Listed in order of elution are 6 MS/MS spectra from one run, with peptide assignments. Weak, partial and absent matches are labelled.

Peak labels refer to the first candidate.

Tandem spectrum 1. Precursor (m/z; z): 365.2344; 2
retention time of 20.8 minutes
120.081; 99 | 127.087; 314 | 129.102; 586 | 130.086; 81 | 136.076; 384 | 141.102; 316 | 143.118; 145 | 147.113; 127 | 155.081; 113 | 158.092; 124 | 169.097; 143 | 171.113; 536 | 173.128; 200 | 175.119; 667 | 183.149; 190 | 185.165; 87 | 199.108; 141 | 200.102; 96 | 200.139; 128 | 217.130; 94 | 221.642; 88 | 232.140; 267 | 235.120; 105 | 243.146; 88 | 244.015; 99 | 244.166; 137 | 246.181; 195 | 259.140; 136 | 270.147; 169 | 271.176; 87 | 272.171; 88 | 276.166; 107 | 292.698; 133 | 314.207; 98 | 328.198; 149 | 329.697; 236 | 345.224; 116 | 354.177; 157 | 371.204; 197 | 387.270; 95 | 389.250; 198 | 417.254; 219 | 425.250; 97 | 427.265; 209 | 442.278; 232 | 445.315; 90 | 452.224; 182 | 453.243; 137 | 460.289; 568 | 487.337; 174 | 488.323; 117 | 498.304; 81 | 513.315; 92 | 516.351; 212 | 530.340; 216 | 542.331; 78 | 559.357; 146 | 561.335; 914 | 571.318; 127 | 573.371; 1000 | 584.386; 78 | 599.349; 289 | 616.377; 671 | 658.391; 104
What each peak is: {"y1": 147.113, "y2": 246.181, "y4": 488.323, "y5": 559.357, "y6": 616.377, "b2": 171.113, "y1-H2O": 129.102, "y1-NH3": 130.086, "y5-NH3": 542.331, "y6-NH3": 599.349, "a2": 143.118}
Best match: IGAAK(carb)VK, probability 90%
Formula: C32H60N10O9
Matched intensity: 22%
Measured neutral mass: 728.454 Da
Order not fixed by the main ion series: A4-K5

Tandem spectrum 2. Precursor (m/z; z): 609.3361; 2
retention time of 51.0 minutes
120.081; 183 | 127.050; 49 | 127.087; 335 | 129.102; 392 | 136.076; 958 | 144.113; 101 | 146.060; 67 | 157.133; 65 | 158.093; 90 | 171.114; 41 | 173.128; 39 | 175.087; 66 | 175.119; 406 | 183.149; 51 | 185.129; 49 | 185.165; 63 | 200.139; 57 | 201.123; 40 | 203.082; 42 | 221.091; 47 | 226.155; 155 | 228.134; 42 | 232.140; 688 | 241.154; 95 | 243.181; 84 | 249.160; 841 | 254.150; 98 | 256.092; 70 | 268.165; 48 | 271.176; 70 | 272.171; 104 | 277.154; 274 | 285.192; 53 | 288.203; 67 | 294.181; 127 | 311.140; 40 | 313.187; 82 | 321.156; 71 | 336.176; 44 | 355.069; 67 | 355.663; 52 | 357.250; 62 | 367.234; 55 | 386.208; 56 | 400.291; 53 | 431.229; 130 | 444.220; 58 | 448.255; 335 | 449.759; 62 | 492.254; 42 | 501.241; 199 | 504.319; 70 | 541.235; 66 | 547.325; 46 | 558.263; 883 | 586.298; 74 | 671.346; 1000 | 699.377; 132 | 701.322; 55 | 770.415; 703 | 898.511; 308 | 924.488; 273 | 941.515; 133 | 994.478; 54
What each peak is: {"y1": 175.119, "y2": 232.140, "y4": 444.220, "y5": 501.241, "y6": 558.263, "y7": 671.346, "y7^2": 336.176, "y8": 770.415, "y9": 941.515, "b2": 277.154, "b3": 448.255, "b4": 547.325, "y1-NH3": 158.093, "y6-NH3": 541.235, "y9-NH3": 924.488, "b3-NH3": 431.229, "a2": 249.160, "IG internal": 171.114, "IGG internal": 228.134, "K(carb)V-CO internal": 243.181, "K(carb)V internal": 271.176, "IK(carb) internal": 285.192, "imm(Y)": 136.076}
Best match: YIK(carb)VIGGPDGR, probability 90%
Formula: C54H88N16O16
Matched intensity: 66%
Measured neutral mass: 1216.658 Da
Order not fixed by the main ion series: Y1-I2, P8-D9

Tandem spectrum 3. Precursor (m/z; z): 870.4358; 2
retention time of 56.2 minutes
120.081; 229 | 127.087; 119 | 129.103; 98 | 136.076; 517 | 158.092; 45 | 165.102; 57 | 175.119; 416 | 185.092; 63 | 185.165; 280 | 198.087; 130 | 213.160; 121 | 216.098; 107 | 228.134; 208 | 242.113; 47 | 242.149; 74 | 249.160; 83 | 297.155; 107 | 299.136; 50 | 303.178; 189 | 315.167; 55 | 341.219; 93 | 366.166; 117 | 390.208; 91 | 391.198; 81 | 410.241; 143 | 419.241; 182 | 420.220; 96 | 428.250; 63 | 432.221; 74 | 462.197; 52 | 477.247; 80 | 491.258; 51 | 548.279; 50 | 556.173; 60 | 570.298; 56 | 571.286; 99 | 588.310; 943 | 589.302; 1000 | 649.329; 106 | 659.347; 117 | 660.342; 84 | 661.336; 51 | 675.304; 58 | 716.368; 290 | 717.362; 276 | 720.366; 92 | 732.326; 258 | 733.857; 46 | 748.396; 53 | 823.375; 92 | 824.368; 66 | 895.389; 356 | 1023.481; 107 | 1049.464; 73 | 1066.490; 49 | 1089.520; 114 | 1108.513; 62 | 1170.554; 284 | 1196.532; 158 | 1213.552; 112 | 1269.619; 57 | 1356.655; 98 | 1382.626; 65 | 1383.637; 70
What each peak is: {"y1": 175.119, "y2": 303.178, "y3": 432.221, "y5": 675.304, "y6": 732.326, "y7": 895.389, "y8": 1066.490, "y9": 1213.552, "b2": 213.160, "b3": 341.219, "b4": 428.250, "y1-NH3": 158.092, "y8-NH3": 1049.464, "y9-NH3": 1196.532, "y11-NH3": 1382.626, "b4-H2O": 410.241, "a2": 185.165, "QSV-H2O internal": 297.155, "QSV internal": 315.167, "imm(F)": 120.081, "imm(Y)": 136.076, "y11-NH3 iso1": 1383.637}
Best match: VIQSVFK(carb)YGNEEQR, probability 90%
Formula: C76H118N22O25
Matched intensity: 37%
Measured neutral mass: 1738.857 Da
Order not fixed by the main ion series: V1-I2, N10-E11

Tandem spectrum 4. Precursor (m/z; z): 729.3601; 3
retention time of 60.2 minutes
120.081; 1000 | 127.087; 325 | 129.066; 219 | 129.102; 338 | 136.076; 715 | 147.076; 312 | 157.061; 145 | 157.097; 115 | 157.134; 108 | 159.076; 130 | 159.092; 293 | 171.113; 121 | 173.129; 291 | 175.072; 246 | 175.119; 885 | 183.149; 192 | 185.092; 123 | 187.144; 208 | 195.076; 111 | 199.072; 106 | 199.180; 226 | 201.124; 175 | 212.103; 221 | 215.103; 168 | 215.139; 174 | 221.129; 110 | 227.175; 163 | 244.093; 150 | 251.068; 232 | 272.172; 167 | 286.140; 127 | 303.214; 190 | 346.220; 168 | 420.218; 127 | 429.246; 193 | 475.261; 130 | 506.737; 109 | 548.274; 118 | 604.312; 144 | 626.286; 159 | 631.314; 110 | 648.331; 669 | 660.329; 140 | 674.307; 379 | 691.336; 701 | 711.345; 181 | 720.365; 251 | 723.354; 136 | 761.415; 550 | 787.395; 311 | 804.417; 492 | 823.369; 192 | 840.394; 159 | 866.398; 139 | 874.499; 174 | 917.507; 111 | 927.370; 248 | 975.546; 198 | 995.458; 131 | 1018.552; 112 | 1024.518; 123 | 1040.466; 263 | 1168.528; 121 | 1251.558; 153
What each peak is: {"y1": 175.119, "y2": 346.220, "y3": 475.261, "y4": 604.312, "y5": 691.336, "y6": 804.417, "y7": 917.507, "y8": 1018.552, "b2": 175.072, "b10": 1040.466, "b11": 1168.528, "y5-NH3": 674.307, "y6-NH3": 787.395, "b2-H2O": 157.061, "b3-H2O": 244.093, "b12-H2O": 1251.558, "b12-H2O^2": 626.286, "a2": 147.076, "precursor-H2O^3": 723.354}
Best match: SSSGEIHDNLQTLISEEK(carb)R, probability 90%
Formula: C89H148N28O36
Matched intensity: 33%
Measured neutral mass: 2185.058 Da
Order not fixed by the main ion series: S3-L10

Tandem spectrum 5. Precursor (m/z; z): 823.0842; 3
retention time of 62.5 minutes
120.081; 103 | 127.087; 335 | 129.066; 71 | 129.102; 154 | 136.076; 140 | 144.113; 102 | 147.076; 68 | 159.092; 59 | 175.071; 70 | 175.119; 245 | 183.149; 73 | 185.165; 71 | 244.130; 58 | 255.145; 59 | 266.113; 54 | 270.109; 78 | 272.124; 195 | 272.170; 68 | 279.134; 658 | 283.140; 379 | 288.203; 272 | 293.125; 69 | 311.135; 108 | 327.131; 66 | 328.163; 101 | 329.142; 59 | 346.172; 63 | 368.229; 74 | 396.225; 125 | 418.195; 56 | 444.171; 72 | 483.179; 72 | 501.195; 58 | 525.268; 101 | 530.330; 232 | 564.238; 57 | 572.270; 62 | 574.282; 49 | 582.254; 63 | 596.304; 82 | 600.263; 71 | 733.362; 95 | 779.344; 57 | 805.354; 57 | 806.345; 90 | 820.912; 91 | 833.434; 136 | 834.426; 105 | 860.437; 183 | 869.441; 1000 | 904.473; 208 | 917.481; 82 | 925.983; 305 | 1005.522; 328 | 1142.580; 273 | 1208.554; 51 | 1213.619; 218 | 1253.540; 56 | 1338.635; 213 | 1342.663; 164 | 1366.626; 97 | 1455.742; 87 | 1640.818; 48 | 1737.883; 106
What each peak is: {"y1": 175.119, "y2": 288.203, "y4": 530.330, "y7": 833.434, "y8": 904.473, "y9": 1005.522, "y10": 1142.580, "y11": 1213.619, "y12": 1342.663, "y13": 1455.742, "y15": 1640.818, "y15^2": 820.912, "y16": 1737.883, "y16^2": 869.441, "y17^2": 925.983, "b2": 175.071, "b3": 346.172, "y16-H2O^2": 860.437, "b3-H2O": 328.163, "b3-NH3": 329.142, "b4-NH3": 444.171, "b5-NH3": 501.195, "b6-NH3": 600.263, "a2": 147.076, "DGV internal": 272.124, "PGQ internal": 283.140, "LPGQ internal": 396.225, "PGQLE internal": 525.268, "PGQLEA internal": 596.304}
Best match: SSK(carb)DGVLPGQLEAHTASTDLELR, probability 90%
Formula: C103H171N31O39
Matched intensity: 59%
Measured neutral mass: 2466.231 Da
Order not fixed by the main ion series: D4-V6, G9-Q10, S17-D19, L20-E21

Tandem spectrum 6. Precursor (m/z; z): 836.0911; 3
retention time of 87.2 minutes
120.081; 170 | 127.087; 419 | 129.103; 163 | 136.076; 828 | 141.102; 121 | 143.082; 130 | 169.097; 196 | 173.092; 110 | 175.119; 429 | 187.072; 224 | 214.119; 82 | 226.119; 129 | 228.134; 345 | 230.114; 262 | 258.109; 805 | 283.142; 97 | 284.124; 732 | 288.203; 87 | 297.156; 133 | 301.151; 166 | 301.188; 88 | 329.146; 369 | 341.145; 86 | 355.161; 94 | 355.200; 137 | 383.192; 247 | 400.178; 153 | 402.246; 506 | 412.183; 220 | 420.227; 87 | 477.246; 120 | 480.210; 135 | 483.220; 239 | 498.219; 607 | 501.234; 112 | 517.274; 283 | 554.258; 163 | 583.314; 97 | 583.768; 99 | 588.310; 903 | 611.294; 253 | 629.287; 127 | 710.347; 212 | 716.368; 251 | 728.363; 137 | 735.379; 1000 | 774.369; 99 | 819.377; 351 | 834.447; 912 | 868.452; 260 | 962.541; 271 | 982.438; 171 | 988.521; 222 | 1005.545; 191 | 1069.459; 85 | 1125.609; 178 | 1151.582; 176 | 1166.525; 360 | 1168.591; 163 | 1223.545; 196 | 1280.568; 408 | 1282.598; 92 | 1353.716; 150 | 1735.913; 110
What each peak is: none
Best match: unassigned
Measured neutral mass: 2505.251 Da

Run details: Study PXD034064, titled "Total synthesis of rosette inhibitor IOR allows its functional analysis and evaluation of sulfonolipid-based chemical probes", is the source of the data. The protease used was trypsin.